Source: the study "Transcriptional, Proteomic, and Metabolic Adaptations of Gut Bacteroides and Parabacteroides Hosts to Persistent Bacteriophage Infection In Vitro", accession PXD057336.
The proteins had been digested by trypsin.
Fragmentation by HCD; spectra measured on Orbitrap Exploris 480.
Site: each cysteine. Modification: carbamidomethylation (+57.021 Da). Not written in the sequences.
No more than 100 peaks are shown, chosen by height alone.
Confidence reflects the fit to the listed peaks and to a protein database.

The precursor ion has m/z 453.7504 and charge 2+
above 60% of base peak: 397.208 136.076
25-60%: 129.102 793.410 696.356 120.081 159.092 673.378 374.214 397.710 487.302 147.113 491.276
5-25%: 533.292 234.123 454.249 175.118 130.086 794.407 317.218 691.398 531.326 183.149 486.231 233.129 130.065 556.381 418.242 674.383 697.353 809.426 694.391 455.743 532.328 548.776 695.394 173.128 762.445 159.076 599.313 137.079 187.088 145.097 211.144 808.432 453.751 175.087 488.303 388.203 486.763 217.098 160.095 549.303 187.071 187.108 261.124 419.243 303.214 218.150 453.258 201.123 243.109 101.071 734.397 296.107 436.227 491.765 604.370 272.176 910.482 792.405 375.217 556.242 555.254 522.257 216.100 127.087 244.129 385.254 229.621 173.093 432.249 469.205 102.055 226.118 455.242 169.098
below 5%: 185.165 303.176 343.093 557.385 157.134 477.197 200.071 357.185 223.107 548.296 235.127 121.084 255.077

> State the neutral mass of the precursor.
Taking the proton mass 1.00728 off the m/z and then multiplying by 2 gives 905.486 Da.

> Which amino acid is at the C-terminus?
The residue is lysine (K).

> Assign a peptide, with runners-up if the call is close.
LPYTDGIK - near certain

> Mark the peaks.
- y1-H2O, 129.102
- y1-NH3, 130.086
- Imm-Y, 136.076
- Imm-Y isotope, 137.079
- y1, 147.113
- a2, 183.149
- b2, 211.144
- y3, 317.218
- y7-H2O++, 388.203
- y7++, 397.208
- y7++ isotope, 397.710
- y4, 432.249
- p++, 453.751
- int PYTD, 477.197
- y5, 533.292
- y6, 696.356
- y7, 793.410
- y7 isotope, 794.407
Probable co-eluting peptide: DKNQSIWIAQR/3 at m/z 453.58, with y1 175.118, b2 244.129, y2 303.176, y3 374.214, b4 486.231, y4 487.302, y5 673.378